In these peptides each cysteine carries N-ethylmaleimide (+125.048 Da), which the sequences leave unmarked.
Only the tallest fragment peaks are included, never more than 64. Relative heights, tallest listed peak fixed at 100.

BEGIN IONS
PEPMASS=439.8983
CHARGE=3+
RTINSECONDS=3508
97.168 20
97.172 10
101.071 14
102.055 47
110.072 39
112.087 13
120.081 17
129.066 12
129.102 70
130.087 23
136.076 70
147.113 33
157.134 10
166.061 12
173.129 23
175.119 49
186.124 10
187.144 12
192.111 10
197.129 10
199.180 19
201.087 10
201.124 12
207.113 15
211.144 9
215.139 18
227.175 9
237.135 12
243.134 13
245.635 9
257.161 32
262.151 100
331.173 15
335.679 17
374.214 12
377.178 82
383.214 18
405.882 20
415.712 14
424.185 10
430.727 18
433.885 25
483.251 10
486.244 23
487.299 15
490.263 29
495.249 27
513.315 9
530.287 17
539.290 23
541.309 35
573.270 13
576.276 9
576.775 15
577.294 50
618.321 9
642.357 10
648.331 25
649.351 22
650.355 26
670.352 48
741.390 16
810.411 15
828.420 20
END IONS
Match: SSRPLEASIDSR, probability 99%
Modified residues: none; Chemical formula: C53H92N18O21; Calculated mass: 1316.6684 Da; Mass error: +3.5 ppm; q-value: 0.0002; Source protein: Serine-arginine repetitive matrix 2/3/4, isoform F (Srrm234, A8JNI2); Position in protein: 595-606; Species: Drosophila melanogaster; Precursor neutral mass: 1316.673 Da
Labelled peaks:
175.12 → y1
262.15 → y2
377.18 → y3
490.26 → y4
245.64 → y4²⁺
577.29 → y5
648.33 → y6
331.17 → b3
541.31 → b5
670.35 → b6
335.68 → b6²⁺
741.39 → b7
828.42 → b8
810.41 → b8-H2O
513.32 → a5
642.36 → a6
102.06 → E immonium
112.09 → R-NH3 immonium

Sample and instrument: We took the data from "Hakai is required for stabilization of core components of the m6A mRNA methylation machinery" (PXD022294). Sampled organism(s): Drosophila melanogaster. Sample conditions: strain: S2R+; material: cells; genotype: control knockdown (lacZ dsRNA). The digesting enzyme was trypsin. Mass spectrometer Q Exactive Plus, fragmentation HCD.